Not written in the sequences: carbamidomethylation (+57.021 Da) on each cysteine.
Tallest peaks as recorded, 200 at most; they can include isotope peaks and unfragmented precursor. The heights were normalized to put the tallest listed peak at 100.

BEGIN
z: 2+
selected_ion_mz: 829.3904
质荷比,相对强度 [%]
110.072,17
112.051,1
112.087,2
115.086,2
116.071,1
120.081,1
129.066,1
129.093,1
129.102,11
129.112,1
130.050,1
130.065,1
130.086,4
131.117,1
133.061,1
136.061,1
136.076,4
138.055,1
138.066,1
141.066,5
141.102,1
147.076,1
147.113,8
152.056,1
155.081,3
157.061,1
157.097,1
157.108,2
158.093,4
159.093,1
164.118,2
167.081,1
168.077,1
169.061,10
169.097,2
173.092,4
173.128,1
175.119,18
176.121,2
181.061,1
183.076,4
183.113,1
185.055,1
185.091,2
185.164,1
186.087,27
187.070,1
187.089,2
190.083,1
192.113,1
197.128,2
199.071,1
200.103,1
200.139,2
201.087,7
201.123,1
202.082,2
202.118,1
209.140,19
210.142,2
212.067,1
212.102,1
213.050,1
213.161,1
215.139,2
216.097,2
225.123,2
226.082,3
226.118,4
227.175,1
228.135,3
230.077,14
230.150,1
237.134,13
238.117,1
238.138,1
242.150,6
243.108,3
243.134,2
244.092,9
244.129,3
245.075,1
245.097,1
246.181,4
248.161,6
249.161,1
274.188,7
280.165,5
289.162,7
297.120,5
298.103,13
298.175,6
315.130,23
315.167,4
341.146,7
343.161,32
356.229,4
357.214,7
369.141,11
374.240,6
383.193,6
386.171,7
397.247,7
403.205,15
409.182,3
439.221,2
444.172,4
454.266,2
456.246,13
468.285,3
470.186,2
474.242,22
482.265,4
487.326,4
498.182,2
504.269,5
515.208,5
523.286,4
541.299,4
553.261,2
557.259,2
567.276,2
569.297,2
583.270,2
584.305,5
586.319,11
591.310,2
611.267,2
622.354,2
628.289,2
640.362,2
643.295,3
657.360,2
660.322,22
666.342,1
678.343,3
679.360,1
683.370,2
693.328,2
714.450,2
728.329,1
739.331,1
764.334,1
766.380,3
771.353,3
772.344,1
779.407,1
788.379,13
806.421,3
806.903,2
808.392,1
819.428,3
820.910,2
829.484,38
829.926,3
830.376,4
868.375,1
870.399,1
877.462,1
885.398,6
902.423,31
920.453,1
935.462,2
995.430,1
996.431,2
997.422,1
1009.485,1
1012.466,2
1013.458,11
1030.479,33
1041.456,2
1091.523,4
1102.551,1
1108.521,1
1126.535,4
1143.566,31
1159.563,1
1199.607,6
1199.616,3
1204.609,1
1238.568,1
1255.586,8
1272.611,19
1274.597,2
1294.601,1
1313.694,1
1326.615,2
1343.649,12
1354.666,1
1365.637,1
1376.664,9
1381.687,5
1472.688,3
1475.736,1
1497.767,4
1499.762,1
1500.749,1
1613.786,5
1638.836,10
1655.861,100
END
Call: ANEAELQNQWANNR 99%
Modified residues: none; Theoretical neutral mass: 1656.7604 Da; Explained intensity: 42%; Cleavages seen: 12 of 13; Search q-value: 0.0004; Residues the ladder does not order: A1-N2
Peak assignments: y_1 at 175.119; y_2 at 289.162; y_3 at 403.205; y_4 at 474.242; y_5 at 660.322; y_6 at 788.379; y_7 at 902.423; y_8 at 1030.479; y_9 at 1143.566; y_10 at 1272.611; y_11 at 1343.649; y_12 at 1472.688; b_2 at 186.087; b_3 at 315.130; b_4 at 386.171; b_5 at 515.208; b_6 at 628.289; b_8 at 870.399; y_1-H2O at 157.108; y_5-NH3 at 643.295; y_6-NH3 at 771.353; y_7-NH3 at 885.398; y_8-NH3 at 1013.458; y_9-NH3 at 1126.535; y_11-NH3 at 1326.615; y_12-NH3 2+ at 728.329; b_2-H2O at 168.077; b_2-NH3 at 169.061; b_3-H2O at 297.120; b_3-NH3 at 298.103; b_4-NH3 at 369.141; b_5-NH3 at 498.182; b_6-NH3 at 611.267; b_7-NH3 at 739.331; a_2 at 158.093; int EA-CO at 173.092; int EA-H2O at 183.076; int EA at 201.087; int EL-CO at 215.139; int NE-CO at 216.097; int EL-H2O at 225.123; int NE-H2O at 226.082; int LQ at 242.150; int QN at 243.108; int EL at 243.134; int NE at 244.092; int NEAE at 444.172; imm R-NH3 at 112.087; imm R at 129.112; imm W at 159.093; y_1 iso1 at 176.121; b_2 iso1 at 187.089; int NE iso1 at 245.097

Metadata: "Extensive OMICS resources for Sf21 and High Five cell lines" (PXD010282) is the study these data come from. The study's record names Spodoptera frugiperda and Trichoplusia ni. Recorded for this sample: strain: Sf21; material: cells; extract: tryptic peptides, high pH reversed-phase prefractionated; method: MaxQuant Andromeda peak list, HCD FTMS. The peptides result from digestion with trypsin. Processing: isotope clusters collapsed and converted to charge 1; other peaks left as measured.